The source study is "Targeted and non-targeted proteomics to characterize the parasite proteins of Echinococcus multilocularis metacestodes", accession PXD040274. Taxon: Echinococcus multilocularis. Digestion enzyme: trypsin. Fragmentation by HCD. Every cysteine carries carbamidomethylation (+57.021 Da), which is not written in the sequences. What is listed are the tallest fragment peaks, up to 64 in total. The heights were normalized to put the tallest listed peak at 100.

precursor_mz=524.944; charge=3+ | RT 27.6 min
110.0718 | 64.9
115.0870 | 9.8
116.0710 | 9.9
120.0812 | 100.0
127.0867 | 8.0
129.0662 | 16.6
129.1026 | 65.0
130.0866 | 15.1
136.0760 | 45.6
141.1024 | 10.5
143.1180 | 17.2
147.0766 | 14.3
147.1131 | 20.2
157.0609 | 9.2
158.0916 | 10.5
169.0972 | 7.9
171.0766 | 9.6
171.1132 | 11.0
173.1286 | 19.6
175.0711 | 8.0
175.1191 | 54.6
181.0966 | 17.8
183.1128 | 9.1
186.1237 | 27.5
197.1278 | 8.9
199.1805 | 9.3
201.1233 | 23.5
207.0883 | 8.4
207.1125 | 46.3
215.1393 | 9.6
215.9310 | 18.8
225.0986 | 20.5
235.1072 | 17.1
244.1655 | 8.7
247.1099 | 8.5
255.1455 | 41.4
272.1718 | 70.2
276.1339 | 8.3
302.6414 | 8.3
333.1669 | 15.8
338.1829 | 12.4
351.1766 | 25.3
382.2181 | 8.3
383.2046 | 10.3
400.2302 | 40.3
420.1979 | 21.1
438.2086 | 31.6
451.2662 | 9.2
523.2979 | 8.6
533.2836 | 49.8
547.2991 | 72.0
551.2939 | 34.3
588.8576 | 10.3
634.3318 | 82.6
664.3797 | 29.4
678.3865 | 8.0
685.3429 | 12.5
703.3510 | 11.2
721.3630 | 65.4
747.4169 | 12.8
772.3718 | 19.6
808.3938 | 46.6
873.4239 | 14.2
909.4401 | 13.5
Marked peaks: 175.1191 y1 +R, 272.1718 y2 +P, 400.2302 y3 +Q, 547.2991 y4 +F, 634.3318 y5 +S, 721.3630 y6 +S, 808.3938 y7 +S, 909.4401 y8 +T, 351.1766 b3 +NVH, 438.2086 b4 +S, 551.2939 b5 +L, 664.3797 b6 +L, 158.0916 y1-NH3, 255.1455 y2-NH3, 382.2181 y3-H2O, 383.2046 y3-NH3, 703.3510 y6-H2O, 333.1669 b3-H2O, 420.1979 b4-H2O, 533.2836 b5-H2O, 747.4169 b7-H2O, 186.1237 a2, 523.2979 a5, 147.0766 SS-CO internal, 157.0609 SS-H2O internal, 173.1286 SL-CO internal, 175.0711 SS internal, 183.1128 SL-H2O internal, 197.1278 LT-H2O internal, 201.1233 SL internal, 207.0883 HS-H2O internal, 207.1125 SF-CO internal, 215.1393 LT internal, 225.0986 HS internal, 235.1072 SF internal, 276.1339 FQ internal, 338.1829 HSL internal, 451.2662 HSLL internal, 110.0718 H immonium, 120.0812 F immonium
Likeliest peptide: NVHSLLTSSSFQPR
Conf.: firm
PTMs: none | Molecular formula: C68H109N21O22 | Monoisotopic mass: 1571.8056 Da | Bond coverage: 11 of 13 | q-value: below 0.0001 | Source protein: Microtubule actin cross linking factor 1 (EmuJ_000471500, A0A068Y5P3) | Organism: Echinococcus multilocularis